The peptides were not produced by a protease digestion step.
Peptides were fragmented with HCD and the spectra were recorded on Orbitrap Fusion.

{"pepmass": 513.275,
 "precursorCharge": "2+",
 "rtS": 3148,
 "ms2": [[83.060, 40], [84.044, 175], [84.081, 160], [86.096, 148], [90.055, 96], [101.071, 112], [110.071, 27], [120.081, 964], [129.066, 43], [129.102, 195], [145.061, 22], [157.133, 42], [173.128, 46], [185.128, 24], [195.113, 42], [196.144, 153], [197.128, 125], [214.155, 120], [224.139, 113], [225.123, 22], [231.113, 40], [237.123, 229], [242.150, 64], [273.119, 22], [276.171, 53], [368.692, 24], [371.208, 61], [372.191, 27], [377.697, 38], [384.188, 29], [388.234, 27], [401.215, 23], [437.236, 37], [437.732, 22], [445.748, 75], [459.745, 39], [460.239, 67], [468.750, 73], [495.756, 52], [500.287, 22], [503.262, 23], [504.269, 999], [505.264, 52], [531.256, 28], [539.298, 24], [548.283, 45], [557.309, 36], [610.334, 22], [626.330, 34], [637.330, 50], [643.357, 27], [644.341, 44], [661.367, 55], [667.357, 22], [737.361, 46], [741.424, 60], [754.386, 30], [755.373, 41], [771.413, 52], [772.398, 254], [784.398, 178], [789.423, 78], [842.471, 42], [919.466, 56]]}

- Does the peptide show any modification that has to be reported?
  None.

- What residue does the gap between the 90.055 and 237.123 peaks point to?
  The separation is 147.068, consistent with phenylalanine (F) at residue mass 147.068.

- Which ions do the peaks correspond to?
  90.055 → y1
237.123 → y2
637.330 → y6
784.398 → y7
242.150 → b2
661.367 → b6
789.423 → b7
468.750 → b8^2
384.188 → y7-17^2
224.139 → b2-18
225.123 → b2-17
371.208 → b3-18
372.191 → b3-17
500.287 → b4-17
557.309 → b5-17
643.357 → b6-18
644.341 → b6-17
771.413 → b7-18
772.398 → b7-17
919.466 → b8-17
459.745 → b8-18^2
460.239 → b8-17^2
101.071 → a1
214.155 → a2
504.269 → prec-18^2
145.061 → GS internal
273.119 → GSQ internal
276.171 → FK internal
401.215 → KGSQ internal
84.044 → imm. Q-17
84.081 → imm. K-17
86.096 → imm. L/I
120.081 → imm. F

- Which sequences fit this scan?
  QLFKGSQFA, near certain

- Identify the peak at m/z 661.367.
  m/z 661.367 corresponds to b6, i.e. the first 6 residues (QLFKGS), charge 1+.

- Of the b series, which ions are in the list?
  b2, b6, b7 and b8.